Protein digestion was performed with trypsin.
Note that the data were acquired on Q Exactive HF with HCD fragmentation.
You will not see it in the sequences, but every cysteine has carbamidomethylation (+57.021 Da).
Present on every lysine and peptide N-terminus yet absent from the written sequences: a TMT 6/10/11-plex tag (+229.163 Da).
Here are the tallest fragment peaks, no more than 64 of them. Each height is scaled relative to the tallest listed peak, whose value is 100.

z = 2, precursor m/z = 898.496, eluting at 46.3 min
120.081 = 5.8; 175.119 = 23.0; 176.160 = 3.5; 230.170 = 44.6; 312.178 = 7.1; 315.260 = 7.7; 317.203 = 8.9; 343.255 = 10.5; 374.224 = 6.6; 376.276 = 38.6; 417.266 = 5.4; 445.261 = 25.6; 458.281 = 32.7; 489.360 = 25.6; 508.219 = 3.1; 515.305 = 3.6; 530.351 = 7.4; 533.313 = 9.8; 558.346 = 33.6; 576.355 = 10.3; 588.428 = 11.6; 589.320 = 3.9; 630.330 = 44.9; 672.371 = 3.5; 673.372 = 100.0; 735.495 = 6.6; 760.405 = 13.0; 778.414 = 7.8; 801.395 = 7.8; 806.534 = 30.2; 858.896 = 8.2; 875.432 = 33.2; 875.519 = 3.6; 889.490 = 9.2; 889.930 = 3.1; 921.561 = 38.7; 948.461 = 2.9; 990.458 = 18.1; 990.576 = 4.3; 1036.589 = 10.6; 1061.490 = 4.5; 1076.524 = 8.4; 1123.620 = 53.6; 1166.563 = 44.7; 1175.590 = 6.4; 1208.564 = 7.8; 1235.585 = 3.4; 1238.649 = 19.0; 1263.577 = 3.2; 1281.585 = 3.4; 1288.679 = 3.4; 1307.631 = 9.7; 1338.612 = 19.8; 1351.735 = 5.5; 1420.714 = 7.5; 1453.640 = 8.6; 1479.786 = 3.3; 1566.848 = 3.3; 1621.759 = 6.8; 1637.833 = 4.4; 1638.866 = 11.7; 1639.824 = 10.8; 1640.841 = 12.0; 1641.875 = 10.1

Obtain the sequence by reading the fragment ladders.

Given a precursor m/z of 898.496 and a charge of 2+, the neutral mass equals 1794.977 Da.

y series, C-terminal end first, starting from the mass of water plus a proton (19.018):
y1 376.276: +357.258 = K(+229.16)
y2 489.360: +113.084 = L/I
y3 588.428: +99.068 = V
y4 735.495: +147.067 = F
y5 806.534: +71.039 = A
y6 921.561: +115.027 = D
y7 1036.589: +115.028 = a gap consistent with D
y8 1123.620: +87.031 = S
y9 1238.649: +115.029 = a gap consistent with D
y10 1351.735: +113.086 = L/I
y? 1479.786: +128.051 = a gap that fits Q, or A + G (order open)
From the last y ion to the intact peptide (MH+): 316.20 = S with the terminal +229.16

The b ions, taken from the N-terminus, build up from a proton (1.007):
b1 317.203: +316.196 = S with the terminal +229.16
b2 374.224: +57.021 = G
b3 445.261: +71.037 = A
b4 558.346: +113.085 = L/I
b5 673.372: +115.026 = a gap consistent with D
b6 760.405: +87.033 = S
b7 875.432: +115.027 = a gap consistent with D
b8 990.458: +115.026 = D
b9 1061.490: +71.032 = A
b10 1208.564: +147.074 = F
b11 1307.631: +99.067 = V
b12 1420.714: +113.083 = L/I
From the last b ion up to MH+ less water: 357.26 = K(+229.16)

So far the sequence reads SGAL<gap 115.026>S<gap 115.027>DAFVLK, with masses in place of the unread parts. L is written for L/I.

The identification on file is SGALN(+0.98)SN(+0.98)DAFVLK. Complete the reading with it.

N(+0.98) accounts for the 115.026 gap (calc. 115.027).
N(+0.98) accounts for the 115.027 gap (calc. 115.027).
The peptide's calculated mass is 1794.977 Da.

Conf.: 99%
Peak labels:
120.08	imm F
230.17	tag ion
317.20	b1
374.22	b2
376.28	y1
417.27	a3
445.26	b3
489.36	y2
530.35	a4
558.35	b4
588.43	y3
673.37	b5
735.50	y4
760.41	b6
806.53	y5
875.43	b7
889.49	prec-H2O++
921.56	y6
990.46	b8
1036.59	y7
1061.49	b9
1123.62	y8
1208.56	b10
1238.65	y9
1307.63	b11
1351.74	y10
1420.71	b12
1479.79	y12